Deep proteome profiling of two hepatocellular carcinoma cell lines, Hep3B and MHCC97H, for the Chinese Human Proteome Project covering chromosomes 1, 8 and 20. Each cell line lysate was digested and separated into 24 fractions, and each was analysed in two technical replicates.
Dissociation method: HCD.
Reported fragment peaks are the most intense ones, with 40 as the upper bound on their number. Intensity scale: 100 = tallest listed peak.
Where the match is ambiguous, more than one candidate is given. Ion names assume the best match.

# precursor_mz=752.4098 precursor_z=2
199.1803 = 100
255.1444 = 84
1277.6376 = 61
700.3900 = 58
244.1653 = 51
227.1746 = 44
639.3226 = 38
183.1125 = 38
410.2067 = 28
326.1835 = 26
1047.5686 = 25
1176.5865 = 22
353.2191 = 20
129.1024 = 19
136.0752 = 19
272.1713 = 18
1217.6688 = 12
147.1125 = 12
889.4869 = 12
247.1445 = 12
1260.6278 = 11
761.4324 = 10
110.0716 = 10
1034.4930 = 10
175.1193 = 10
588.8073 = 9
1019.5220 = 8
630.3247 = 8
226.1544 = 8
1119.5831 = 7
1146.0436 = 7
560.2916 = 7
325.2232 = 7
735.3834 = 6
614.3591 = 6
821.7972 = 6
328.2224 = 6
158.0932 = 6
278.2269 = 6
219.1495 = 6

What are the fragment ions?
147.1125 = y1 +K; 244.1653 = y2 +P; 614.3591 = y5 +NQK; 761.4324 = y6 +F; 889.4869 = y7 +Q; 1119.5831 = y9 +TE; 560.2916 = y9²⁺; 1176.5865 = y10 +G; 588.8073 = y10²⁺; 1277.6376 = y11 +T; 639.3226 = y11²⁺; 227.1746 = b2 +LI; 328.2224 = b3 +T; 129.1024 = y1-H2O; 226.1544 = y2-H2O; 1260.6278 = y11-NH3; 630.3247 = y11-H2O²⁺; 199.1803 = a2

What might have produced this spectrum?
* LITGTEQFNQKPK (prob. 99%)

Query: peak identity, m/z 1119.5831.
That peak, m/z 1119.5831, is y9: the last 9 residues (TEQFNQKPK), charge 1+.

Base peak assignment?
Peak m/z 199.1803 -> a2: the first 2 residues (LI), charge 1+, minus CO.

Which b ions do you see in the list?
b2 and b3.